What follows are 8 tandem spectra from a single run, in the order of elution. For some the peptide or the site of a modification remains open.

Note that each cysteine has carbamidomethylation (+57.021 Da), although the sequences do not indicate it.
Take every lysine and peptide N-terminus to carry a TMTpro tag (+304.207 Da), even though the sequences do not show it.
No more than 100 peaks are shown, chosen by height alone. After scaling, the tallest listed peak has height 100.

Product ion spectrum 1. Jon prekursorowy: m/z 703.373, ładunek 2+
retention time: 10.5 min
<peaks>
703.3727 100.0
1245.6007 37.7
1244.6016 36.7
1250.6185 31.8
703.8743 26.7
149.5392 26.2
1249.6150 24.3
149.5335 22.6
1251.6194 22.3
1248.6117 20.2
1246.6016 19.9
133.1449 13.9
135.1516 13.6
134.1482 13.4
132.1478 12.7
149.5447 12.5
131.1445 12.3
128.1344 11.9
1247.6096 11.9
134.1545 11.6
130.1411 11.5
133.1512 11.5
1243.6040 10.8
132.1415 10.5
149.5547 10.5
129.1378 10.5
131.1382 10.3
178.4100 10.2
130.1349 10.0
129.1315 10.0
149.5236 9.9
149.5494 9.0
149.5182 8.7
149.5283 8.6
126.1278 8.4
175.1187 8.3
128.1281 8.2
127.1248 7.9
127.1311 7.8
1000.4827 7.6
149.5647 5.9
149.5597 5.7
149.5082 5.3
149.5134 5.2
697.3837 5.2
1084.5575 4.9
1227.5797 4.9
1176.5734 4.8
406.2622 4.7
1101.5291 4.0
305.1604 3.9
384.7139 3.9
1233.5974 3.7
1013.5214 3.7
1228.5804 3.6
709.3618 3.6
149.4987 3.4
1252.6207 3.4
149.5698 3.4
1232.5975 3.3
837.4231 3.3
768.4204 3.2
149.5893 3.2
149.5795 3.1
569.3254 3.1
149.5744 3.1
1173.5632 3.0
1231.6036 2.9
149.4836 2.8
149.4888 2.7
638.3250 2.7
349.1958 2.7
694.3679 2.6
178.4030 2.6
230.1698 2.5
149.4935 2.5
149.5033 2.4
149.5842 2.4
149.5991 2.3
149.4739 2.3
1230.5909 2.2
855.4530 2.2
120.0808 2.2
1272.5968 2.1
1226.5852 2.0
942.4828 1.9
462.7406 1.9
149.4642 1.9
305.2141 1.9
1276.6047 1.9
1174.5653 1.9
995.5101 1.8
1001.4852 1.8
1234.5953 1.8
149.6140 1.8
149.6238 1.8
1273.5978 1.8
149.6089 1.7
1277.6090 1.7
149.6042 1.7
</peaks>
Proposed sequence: TYQASSAAFR 99%
Fragment assignments: 120.08 -> F immonium, 126.13 -> reporter, 127.12 -> reporter, 127.13 -> reporter, 128.13 -> reporter, 128.13 -> reporter, 129.13 -> reporter, 129.14 -> reporter, 130.13 -> reporter, 130.14 -> reporter, 131.14 -> reporter, 131.14 -> reporter, 132.14 -> reporter, 132.15 -> reporter, 133.14 -> reporter, 133.15 -> reporter, 134.15 -> reporter, 134.15 -> reporter, 135.15 -> reporter, 175.12 -> y1, 305.16 -> y2-NH3, 305.21 -> cleaved tag, 406.26 -> b1, 569.33 -> b2, 638.33 -> y6, 694.37 -> precursor-H2O(2+), 697.38 -> b3, 703.37 -> precursor(2+), 703.87 -> precursor(2+) isotope, 709.36 -> y7, 768.42 -> b4, 837.42 -> y8, 855.45 -> b5, 942.48 -> b6, 995.51 -> b7-H2O, 1000.48 -> y9, 1001.49 -> y9 isotope, 1013.52 -> b7, 1084.56 -> b8

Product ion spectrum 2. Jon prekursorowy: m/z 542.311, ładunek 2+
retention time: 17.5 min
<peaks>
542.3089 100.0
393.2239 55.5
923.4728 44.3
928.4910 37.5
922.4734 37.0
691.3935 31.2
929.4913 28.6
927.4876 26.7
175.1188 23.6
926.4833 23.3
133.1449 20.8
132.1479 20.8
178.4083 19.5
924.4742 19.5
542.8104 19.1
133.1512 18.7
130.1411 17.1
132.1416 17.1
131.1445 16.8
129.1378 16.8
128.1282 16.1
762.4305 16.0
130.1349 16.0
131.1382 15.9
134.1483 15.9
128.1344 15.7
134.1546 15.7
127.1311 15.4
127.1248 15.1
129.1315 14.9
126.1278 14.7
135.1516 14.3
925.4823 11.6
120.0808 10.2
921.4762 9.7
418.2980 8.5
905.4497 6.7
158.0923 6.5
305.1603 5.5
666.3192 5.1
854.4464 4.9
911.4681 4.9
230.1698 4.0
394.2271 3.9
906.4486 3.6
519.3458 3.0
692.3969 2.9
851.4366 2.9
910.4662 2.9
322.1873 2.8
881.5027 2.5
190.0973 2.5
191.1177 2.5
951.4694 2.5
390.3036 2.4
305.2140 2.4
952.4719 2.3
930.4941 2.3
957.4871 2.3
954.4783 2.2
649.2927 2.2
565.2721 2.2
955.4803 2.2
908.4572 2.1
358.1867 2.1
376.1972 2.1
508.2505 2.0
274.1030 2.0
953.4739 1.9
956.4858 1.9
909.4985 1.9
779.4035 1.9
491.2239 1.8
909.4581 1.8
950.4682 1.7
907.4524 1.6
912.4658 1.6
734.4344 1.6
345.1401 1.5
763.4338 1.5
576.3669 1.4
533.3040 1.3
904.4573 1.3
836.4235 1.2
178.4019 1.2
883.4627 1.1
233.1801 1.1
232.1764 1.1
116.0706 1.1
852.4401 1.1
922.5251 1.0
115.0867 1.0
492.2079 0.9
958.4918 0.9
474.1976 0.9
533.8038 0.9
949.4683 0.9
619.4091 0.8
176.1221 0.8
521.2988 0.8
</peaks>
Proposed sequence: LTGDAFR 99%
Fragment assignments: 120.08 -> F immonium, 126.13 -> reporter, 127.12 -> reporter, 127.13 -> reporter, 128.13 -> reporter, 128.13 -> reporter, 129.13 -> reporter, 129.14 -> reporter, 130.13 -> reporter, 130.14 -> reporter, 131.14 -> reporter, 131.14 -> reporter, 132.14 -> reporter, 132.15 -> reporter, 133.14 -> reporter, 133.15 -> reporter, 134.15 -> reporter, 134.15 -> reporter, 135.15 -> reporter, 158.09 -> y1-NH3, 175.12 -> y1, 176.12 -> y1 isotope, 274.10 -> int. TGD, 305.16 -> y2-NH3, 305.21 -> cleaved tag, 322.19 -> y2, 345.14 -> int. TGDA, 376.20 -> y3-NH3, 390.30 -> a1, 393.22 -> y3, 394.23 -> y3 isotope, 418.30 -> b1, 491.22 -> y4-NH3, 508.25 -> y4, 519.35 -> b2, 533.30 -> precursor-H2O(2+), 533.80 -> precursor-H2O(2+) isotope, 542.31 -> precursor(2+), 542.81 -> precursor(2+) isotope, 565.27 -> y5, 576.37 -> b3, 649.29 -> y6-NH3, 666.32 -> y6, 691.39 -> b4, 692.40 -> b4 isotope, 734.43 -> a5, 762.43 -> b5, 763.43 -> b5 isotope, 881.50 -> a6, 909.50 -> b6

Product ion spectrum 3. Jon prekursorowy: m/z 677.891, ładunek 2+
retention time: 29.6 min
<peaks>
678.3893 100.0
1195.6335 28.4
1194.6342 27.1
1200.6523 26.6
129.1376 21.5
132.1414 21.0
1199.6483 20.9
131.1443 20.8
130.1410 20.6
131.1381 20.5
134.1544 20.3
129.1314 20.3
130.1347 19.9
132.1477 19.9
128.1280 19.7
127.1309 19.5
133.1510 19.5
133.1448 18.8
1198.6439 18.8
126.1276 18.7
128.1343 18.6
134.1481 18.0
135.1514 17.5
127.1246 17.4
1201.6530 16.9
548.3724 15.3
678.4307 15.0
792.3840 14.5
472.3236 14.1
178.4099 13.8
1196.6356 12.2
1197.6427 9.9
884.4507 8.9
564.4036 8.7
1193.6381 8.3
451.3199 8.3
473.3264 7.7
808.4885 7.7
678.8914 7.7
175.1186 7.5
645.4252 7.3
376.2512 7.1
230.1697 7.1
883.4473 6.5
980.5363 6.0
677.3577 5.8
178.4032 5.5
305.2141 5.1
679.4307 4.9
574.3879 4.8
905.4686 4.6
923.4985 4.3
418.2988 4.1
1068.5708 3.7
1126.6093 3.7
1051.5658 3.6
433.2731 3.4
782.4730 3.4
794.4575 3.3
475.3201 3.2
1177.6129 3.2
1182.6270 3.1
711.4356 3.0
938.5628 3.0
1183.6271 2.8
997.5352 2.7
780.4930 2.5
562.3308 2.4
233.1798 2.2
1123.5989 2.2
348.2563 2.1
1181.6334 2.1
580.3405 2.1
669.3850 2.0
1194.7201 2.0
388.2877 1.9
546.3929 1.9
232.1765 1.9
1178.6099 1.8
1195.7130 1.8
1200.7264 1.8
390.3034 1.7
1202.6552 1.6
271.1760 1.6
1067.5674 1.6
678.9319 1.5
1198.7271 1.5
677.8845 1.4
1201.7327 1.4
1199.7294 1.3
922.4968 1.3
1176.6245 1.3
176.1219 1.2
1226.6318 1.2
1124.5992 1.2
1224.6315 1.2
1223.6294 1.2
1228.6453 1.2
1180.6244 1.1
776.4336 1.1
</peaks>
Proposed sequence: QFTSDIALR 90%
Fragment assignments: 126.13 -> reporter, 127.12 -> reporter, 127.13 -> reporter, 128.13 -> reporter, 128.13 -> reporter, 129.13 -> reporter, 129.14 -> reporter, 130.13 -> reporter, 130.14 -> reporter, 131.14 -> reporter, 131.14 -> reporter, 132.14 -> reporter, 132.15 -> reporter, 133.14 -> reporter, 133.15 -> reporter, 134.15 -> reporter, 134.15 -> reporter, 135.15 -> reporter, 175.12 -> y1, 176.12 -> y1 isotope, 271.18 -> y2-NH3, 305.21 -> cleaved tag, 433.27 -> b1, 472.32 -> y4, 473.33 -> y4 isotope, 562.33 -> b2-H2O, 580.34 -> b2, 677.88 -> precursor(2+), 883.45 -> b5, 905.47 -> y8-NH3, 922.50 -> y8, 1067.57 -> b7

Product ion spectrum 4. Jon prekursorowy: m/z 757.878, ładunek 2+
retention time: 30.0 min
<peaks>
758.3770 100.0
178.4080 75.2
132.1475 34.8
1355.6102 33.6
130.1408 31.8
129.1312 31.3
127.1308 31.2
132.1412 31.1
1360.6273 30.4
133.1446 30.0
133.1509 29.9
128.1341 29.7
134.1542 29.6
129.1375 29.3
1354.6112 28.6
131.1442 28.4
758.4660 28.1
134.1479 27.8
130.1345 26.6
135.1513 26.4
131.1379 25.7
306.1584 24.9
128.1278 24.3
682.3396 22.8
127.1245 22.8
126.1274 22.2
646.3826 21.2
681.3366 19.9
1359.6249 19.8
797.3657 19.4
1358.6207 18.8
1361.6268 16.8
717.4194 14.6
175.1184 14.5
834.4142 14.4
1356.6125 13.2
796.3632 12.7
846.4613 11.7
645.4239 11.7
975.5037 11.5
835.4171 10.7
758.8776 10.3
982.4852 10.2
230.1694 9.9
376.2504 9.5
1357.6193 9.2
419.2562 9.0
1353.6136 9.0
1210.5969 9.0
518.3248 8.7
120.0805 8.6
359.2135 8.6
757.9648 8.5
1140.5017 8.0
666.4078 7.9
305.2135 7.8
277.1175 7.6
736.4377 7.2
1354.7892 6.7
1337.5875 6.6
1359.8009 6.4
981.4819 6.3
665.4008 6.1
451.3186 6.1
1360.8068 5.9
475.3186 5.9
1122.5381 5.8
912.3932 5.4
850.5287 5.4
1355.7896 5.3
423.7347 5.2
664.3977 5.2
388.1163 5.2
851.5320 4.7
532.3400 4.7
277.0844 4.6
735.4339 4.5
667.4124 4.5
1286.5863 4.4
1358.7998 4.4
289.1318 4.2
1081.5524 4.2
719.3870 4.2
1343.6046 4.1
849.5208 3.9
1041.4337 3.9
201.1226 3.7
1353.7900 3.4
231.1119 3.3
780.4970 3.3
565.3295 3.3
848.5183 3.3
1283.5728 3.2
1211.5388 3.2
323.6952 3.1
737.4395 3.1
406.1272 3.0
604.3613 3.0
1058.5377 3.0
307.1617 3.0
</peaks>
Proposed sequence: AVEDDFVEMR 99%
Fragment assignments: 120.08 -> F immonium, 126.13 -> reporter, 127.12 -> reporter, 127.13 -> reporter, 128.13 -> reporter, 128.13 -> reporter, 129.13 -> reporter, 129.14 -> reporter, 130.13 -> reporter, 130.14 -> reporter, 131.14 -> reporter, 131.14 -> reporter, 132.14 -> reporter, 132.15 -> reporter, 133.14 -> reporter, 133.15 -> reporter, 134.15 -> reporter, 134.15 -> reporter, 135.15 -> reporter, 175.12 -> y1, 289.13 -> y2-NH3, 305.21 -> cleaved tag, 306.16 -> y2, 307.16 -> y2 isotope, 376.25 -> b1, 475.32 -> b2, 604.36 -> b3, 681.34 -> y5, 719.39 -> b4, 796.36 -> y6, 834.41 -> b5, 835.42 -> b5 isotope, 981.48 -> b6

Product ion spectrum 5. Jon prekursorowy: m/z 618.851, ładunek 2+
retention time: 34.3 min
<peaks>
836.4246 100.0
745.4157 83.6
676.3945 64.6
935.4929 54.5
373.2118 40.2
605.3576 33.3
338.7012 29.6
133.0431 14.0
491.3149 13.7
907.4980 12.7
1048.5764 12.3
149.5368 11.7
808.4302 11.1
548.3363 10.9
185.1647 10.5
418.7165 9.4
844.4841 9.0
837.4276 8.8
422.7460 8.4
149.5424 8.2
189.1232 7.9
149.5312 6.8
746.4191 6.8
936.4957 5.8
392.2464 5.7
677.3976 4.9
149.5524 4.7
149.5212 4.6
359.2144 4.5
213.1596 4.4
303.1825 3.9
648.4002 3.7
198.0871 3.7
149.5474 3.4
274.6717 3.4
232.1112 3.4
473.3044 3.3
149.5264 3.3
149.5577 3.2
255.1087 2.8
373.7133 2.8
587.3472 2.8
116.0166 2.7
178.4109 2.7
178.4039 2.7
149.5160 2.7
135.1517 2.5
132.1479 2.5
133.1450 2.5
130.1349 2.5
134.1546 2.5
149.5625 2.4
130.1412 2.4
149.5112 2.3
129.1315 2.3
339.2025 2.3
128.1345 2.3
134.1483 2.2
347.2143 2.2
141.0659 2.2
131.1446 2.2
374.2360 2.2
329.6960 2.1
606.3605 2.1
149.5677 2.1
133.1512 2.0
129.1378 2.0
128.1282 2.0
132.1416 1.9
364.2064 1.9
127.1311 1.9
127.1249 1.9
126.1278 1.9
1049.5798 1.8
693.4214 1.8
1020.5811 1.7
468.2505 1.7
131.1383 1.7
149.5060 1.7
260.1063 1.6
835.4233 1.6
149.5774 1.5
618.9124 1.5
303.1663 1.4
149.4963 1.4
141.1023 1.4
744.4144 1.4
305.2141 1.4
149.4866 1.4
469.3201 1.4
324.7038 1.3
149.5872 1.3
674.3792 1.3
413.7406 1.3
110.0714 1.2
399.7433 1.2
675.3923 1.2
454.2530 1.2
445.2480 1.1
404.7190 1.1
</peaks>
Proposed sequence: SVGGACVLVA 99%
Fragment assignments: 126.13 -> reporter, 127.12 -> reporter, 127.13 -> reporter, 128.13 -> reporter, 128.13 -> reporter, 129.13 -> reporter, 129.14 -> reporter, 130.13 -> reporter, 130.14 -> reporter, 131.14 -> reporter, 131.14 -> reporter, 132.14 -> reporter, 132.15 -> reporter, 133.04 -> C(cam) immonium, 133.15 -> reporter, 133.15 -> reporter, 134.15 -> reporter, 134.15 -> reporter, 135.15 -> reporter, 185.16 -> int. VL-CO, 189.12 -> y2, 213.16 -> int. VL, 232.11 -> int. CV-CO, 260.11 -> int. CV, 305.21 -> cleaved tag, 392.25 -> b1, 473.30 -> b2-H2O, 491.31 -> b2, 548.34 -> b3, 587.35 -> b4-H2O, 605.36 -> b4, 606.36 -> b4 isotope, 648.40 -> a5, 676.39 -> b5, 677.40 -> b5 isotope, 808.43 -> a6, 836.42 -> b6, 837.43 -> b6 isotope, 907.50 -> a7, 935.49 -> b7, 936.50 -> b7 isotope, 1020.58 -> a8, 1048.58 -> b8, 1049.58 -> b8 isotope

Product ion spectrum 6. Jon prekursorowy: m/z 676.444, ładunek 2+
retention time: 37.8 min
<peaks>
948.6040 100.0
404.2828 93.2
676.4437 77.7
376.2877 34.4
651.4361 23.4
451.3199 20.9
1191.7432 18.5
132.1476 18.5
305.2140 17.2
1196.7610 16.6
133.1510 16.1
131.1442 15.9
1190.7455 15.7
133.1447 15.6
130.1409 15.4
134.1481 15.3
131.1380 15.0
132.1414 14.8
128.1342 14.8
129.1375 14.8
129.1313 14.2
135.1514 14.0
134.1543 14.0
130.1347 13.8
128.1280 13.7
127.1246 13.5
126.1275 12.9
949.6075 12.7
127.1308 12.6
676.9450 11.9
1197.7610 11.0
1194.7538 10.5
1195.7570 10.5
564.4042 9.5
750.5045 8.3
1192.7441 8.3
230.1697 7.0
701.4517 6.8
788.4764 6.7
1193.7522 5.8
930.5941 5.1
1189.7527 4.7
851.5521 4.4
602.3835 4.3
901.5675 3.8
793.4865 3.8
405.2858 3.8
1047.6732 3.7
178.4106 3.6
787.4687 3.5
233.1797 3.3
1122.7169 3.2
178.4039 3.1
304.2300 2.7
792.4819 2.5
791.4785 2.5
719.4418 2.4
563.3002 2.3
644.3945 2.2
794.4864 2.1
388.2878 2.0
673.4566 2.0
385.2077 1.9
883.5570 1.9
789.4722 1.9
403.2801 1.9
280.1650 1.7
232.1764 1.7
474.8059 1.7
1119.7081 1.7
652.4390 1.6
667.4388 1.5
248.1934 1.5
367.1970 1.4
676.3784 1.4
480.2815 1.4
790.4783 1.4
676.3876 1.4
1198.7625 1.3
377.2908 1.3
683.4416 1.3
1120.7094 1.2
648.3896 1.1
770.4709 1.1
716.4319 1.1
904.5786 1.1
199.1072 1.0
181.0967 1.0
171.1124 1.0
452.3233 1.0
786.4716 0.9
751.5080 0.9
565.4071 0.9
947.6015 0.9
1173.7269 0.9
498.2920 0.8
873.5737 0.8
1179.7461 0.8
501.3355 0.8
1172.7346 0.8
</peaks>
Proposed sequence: VPTVSLK 99%
Fragment assignments: 126.13 -> reporter, 127.12 -> reporter, 127.13 -> reporter, 128.13 -> reporter, 128.13 -> reporter, 129.13 -> reporter, 129.14 -> reporter, 130.13 -> reporter, 130.14 -> reporter, 131.14 -> reporter, 131.14 -> reporter, 132.14 -> reporter, 132.15 -> reporter, 133.14 -> reporter, 133.15 -> reporter, 134.15 -> reporter, 134.15 -> reporter, 135.15 -> reporter, 171.11 -> int. PT-CO, 181.10 -> int. PT-H2O, 199.11 -> int. PT, 305.21 -> cleaved tag, 376.29 -> a1, 377.29 -> a1 isotope, 385.21 -> int. PTVS, 404.28 -> b1, 405.29 -> b1 isotope, 451.32 -> y1, 452.32 -> y1 isotope, 474.81 -> y6(2+), 498.29 -> int. PTVSL, 501.34 -> b2, 564.40 -> y2, 565.41 -> y2 isotope, 602.38 -> b3, 651.44 -> y3, 652.44 -> y3 isotope, 667.44 -> precursor-H2O(2+), 673.46 -> a4, 676.44 -> precursor(2+), 676.95 -> precursor(2+) isotope, 683.44 -> b4-H2O, 701.45 -> b4, 750.50 -> y4, 751.51 -> y4 isotope, 770.47 -> b5-H2O, 788.48 -> b5, 851.55 -> y5, 873.57 -> a6, 883.56 -> b6-H2O, 901.57 -> b6, 930.59 -> y6-H2O, 948.60 -> y6, 949.61 -> y6 isotope

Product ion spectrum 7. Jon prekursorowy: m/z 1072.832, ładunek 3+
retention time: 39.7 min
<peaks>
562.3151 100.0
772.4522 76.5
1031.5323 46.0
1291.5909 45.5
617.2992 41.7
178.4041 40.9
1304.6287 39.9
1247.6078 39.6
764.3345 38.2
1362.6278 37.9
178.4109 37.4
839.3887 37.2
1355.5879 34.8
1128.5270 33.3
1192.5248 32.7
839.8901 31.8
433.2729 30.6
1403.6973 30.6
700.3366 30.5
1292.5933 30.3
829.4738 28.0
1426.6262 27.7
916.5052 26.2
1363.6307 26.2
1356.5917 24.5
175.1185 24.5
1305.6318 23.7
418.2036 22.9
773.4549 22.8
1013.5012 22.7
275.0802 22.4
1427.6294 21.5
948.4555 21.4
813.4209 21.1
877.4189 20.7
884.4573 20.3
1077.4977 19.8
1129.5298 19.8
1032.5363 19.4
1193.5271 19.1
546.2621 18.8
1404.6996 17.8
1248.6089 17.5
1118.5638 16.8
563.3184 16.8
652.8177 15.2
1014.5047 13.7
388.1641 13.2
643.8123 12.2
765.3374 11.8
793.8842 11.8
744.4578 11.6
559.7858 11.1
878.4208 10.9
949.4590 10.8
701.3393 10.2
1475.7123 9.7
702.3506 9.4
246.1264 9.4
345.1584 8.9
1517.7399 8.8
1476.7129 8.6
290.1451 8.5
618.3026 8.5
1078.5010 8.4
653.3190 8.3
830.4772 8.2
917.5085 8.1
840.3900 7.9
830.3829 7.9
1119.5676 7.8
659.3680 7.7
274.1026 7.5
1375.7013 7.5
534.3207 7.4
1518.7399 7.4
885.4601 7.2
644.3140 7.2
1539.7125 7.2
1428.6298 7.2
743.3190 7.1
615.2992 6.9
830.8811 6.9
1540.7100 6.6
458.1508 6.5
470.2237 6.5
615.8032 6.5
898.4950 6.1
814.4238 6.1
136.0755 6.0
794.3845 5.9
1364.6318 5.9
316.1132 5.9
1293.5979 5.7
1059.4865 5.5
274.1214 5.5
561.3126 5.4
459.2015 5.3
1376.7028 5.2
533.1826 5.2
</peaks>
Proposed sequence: QEPLGSDSEGVNCLAYDEAIM(+15.99)AQQDR 99%
Fragment assignments: 136.08 -> Y immonium, 175.12 -> y1, 246.13 -> int. CL-CO, 274.10 -> int. SEG, 274.12 -> int. CL, 275.08 -> int. NC, 290.15 -> y2, 316.11 -> int. DEA, 345.16 -> int. CLA, 388.16 -> int. NCL, 418.20 -> y3, 433.27 -> b1, 459.20 -> int. NCLA, 470.22 -> int. PLGSD, 534.32 -> a2, 546.26 -> y4, 562.32 -> b2, 563.32 -> b2 isotope, 617.30 -> y5, 618.30 -> y5 isotope, 659.37 -> b3, 700.34 -> y6-CH4SO, 701.34 -> y6-CH4SO isotope, 744.46 -> a4, 764.33 -> y6, 765.34 -> y6 isotope, 772.45 -> b4, 773.45 -> b4 isotope, 813.42 -> y7-CH4SO, 814.42 -> y7-CH4SO isotope, 829.47 -> b5, 830.48 -> b5 isotope, 877.42 -> y7, 878.42 -> y7 isotope, 884.46 -> y8-CH4SO, 885.46 -> y8-CH4SO isotope, 898.50 -> b6-H2O, 916.51 -> b6, 917.51 -> b6 isotope, 948.46 -> y8, 949.46 -> y8 isotope, 1013.50 -> y9-CH4SO, 1014.50 -> y9-CH4SO isotope, 1031.53 -> b7, 1032.54 -> b7 isotope, 1059.49 -> y9-H2O, 1077.50 -> y9, 1078.50 -> y9 isotope, 1118.56 -> b8, 1119.57 -> b8 isotope, 1128.53 -> y10-CH4SO, 1129.53 -> y10-CH4SO isotope, 1192.52 -> y10, 1193.53 -> y10 isotope, 1247.61 -> b9, 1248.61 -> b9 isotope, 1291.59 -> y11-CH4SO, 1292.59 -> y11-CH4SO isotope, 1293.60 -> y11-CH4SO 2nd isotope, 1304.63 -> b10, 1305.63 -> b10 isotope, 1355.59 -> y11, 1356.59 -> y11 isotope, 1362.63 -> y12-CH4SO, 1363.63 -> y12-CH4SO isotope, 1364.63 -> y12-CH4SO 2nd isotope, 1375.70 -> a11, 1376.70 -> a11 isotope, 1403.70 -> b11, 1404.70 -> b11 isotope, 1426.63 -> y12, 1427.63 -> y12 isotope, 1428.63 -> y12 2nd isotope, 1475.71 -> y13-CH4SO, 1476.71 -> y13-CH4SO isotope, 1517.74 -> b12, 1518.74 -> b12 isotope, 1539.71 -> y13, 1540.71 -> y13 isotope

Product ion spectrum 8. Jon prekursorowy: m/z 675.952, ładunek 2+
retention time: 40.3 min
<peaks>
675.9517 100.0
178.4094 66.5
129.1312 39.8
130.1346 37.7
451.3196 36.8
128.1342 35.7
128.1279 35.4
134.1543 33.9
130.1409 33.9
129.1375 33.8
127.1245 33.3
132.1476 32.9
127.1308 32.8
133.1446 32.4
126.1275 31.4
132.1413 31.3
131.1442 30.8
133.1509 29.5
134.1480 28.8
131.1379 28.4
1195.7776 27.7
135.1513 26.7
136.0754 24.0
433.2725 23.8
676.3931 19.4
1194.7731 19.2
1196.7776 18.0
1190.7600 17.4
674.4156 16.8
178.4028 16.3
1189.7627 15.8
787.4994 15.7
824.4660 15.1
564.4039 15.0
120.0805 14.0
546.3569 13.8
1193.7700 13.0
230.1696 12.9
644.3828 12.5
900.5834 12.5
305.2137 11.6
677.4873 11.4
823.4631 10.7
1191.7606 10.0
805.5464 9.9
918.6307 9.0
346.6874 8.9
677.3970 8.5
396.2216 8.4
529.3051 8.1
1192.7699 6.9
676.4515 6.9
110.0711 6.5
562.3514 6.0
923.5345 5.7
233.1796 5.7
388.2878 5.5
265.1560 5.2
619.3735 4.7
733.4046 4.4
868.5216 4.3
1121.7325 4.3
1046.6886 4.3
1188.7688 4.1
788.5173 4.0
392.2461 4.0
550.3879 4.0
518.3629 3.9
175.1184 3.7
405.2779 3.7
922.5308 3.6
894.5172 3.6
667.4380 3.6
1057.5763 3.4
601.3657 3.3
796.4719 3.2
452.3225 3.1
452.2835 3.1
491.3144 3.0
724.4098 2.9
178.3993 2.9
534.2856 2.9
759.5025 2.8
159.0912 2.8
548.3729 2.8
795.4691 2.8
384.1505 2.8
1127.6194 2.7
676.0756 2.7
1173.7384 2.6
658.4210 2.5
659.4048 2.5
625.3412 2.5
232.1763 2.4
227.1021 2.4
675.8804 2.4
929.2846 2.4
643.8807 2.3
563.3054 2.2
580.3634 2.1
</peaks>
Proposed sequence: QLGAILK 70%
Fragment assignments: 126.13 -> reporter, 127.12 -> reporter, 127.13 -> reporter, 128.13 -> reporter, 128.13 -> reporter, 129.13 -> reporter, 129.14 -> reporter, 130.13 -> reporter, 130.14 -> reporter, 131.14 -> reporter, 131.14 -> reporter, 132.14 -> reporter, 132.15 -> reporter, 133.14 -> reporter, 133.15 -> reporter, 134.15 -> reporter, 134.15 -> reporter, 135.15 -> reporter, 305.21 -> cleaved tag, 405.28 -> a1, 433.27 -> b1, 451.32 -> y1, 452.32 -> y1 isotope, 518.36 -> a2, 546.36 -> b2, 564.40 -> y2, 667.44 -> precursor-NH3(2+), 675.95 -> precursor(2+), 676.45 -> precursor(2+) isotope, 759.50 -> a5, 787.50 -> b5, 788.52 -> y5-NH3, 805.55 -> y5, 900.58 -> b6, 918.63 -> y6

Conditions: Sample from Homo sapiens. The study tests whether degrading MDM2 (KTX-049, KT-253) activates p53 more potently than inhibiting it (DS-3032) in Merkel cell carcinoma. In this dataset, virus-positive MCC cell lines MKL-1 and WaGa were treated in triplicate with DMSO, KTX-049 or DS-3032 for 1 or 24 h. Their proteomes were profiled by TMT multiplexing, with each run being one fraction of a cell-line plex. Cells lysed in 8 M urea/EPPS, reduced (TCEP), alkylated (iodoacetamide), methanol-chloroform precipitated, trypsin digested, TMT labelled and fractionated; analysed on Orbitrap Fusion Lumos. The digest was prepared with trypsin. Setup: Orbitrap Fusion Lumos, HCD.